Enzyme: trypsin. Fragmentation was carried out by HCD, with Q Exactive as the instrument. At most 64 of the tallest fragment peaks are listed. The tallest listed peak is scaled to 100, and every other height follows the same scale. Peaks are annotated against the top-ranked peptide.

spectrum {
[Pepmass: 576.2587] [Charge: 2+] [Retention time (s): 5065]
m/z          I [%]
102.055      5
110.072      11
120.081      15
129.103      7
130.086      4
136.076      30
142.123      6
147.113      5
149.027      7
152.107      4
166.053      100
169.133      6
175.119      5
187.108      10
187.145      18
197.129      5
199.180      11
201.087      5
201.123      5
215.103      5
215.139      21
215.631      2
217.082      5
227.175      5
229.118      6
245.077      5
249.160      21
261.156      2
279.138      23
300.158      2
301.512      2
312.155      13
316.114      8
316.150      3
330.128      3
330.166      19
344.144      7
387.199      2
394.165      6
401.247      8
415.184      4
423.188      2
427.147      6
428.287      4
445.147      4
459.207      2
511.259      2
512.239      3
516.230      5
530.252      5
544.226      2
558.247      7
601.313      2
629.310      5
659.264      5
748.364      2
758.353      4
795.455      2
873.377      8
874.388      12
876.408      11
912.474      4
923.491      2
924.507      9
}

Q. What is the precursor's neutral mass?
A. Subtract 1.00728 from the m/z and multiply the result by 2: 1150.503 Da.

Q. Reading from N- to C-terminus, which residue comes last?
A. Methionine [M].

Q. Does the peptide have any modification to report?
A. Yes. To report: oxidation on M10.

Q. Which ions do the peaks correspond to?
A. {"y1": 166.05, "y2": 279.14, "y3": 394.17, "b2": 215.14, "b3": 330.17, "b6": 629.31, "b7": 758.35, "b8": 873.38, "y4-CH4SO": 459.21, "b2-H2O": 197.13, "b3-H2O": 312.16, "a2": 187.15, "int(DV-CO)": 187.11, "int(EA)": 201.09, "int(VE-CO)": 201.12, "int(DV)": 215.10, "int(TD)": 217.08, "int(VE)": 229.12, "int(ED)": 245.08, "int(VEA)": 300.16, "int(AED)": 316.11, "int(TDV)": 316.15, "int(EAE)": 330.13, "int(DVE)": 344.14, "int(DVEA)": 415.18, "imm. E": 102.06}

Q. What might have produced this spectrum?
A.
* LTDVEAEDLM[+15.9949]: confident, 99%

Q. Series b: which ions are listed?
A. b2, b3, b6, b7 and b8.

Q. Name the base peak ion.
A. The peak at m/z 166.053 belongs to y1, i.e. the last residue (M), charge 1+.

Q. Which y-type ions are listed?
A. y1, y2 and y3.